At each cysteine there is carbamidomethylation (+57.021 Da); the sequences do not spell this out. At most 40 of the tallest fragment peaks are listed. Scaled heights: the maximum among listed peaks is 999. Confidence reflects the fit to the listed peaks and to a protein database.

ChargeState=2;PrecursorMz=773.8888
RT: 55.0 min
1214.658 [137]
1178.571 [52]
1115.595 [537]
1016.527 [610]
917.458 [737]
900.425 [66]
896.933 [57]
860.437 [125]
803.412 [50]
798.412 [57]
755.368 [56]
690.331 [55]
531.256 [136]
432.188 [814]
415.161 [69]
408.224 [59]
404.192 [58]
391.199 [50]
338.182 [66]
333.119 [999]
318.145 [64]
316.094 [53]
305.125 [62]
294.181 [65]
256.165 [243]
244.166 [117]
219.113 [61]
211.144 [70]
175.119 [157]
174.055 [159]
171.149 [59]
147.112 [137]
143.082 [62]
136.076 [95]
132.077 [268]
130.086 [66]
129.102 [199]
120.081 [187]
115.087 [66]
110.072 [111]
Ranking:
* NW[Dioxidation]VVVGGLNTHYR 90%
Modifications: dioxidation on W2; Chemical formula: C69H103N21O20; Theoretical neutral mass: 1545.7688 Da; Share of listed intensity explained: 74%; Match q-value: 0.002; Species: Homo sapiens; Residues whose order the peaks leave open: N1-W2, N9-H11
Labelled peaks:
1214.658 [137] y11
1178.571 [52] ?
1115.595 [537] y10
1016.527 [610] y9
917.458 [737] y8
900.425 [66] y8-NH3
896.933 [57] ?
860.437 [125] y7
803.412 [50] y6
798.412 [57] ?
755.368 [56] ?
690.331 [55] y5
531.256 [136] b4
432.188 [814] b3
415.161 [69] b3-NH3
408.224 [59] ?
404.192 [58] a3
391.199 [50] ?
338.182 [66] y2
333.119 [999] b2
318.145 [64] internal-W[Dioxidation]V
316.094 [53] b2-NH3
305.125 [62] a2
294.181 [65] ?
256.165 [243] internal-VVG
244.166 [117] ?
219.113 [61] ?
211.144 [70] ?
175.119 [157] y1
174.055 [159] ?
171.149 [59] ?
147.112 [137] ?
143.082 [62] ?
136.076 [95] Imm-Y
132.077 [268] ?
130.086 [66] ?
129.102 [199] ?
120.081 [187] ?
115.087 [66] ?
110.072 [111] Imm-H

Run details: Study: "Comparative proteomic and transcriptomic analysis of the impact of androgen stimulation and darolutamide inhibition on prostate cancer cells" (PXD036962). The sample was taken from Homo sapiens. Sample details: strain: VCaP; material: prostate cancer cell line. The protease here was trypsin. Instrument: Q Exactive Plus, HCD.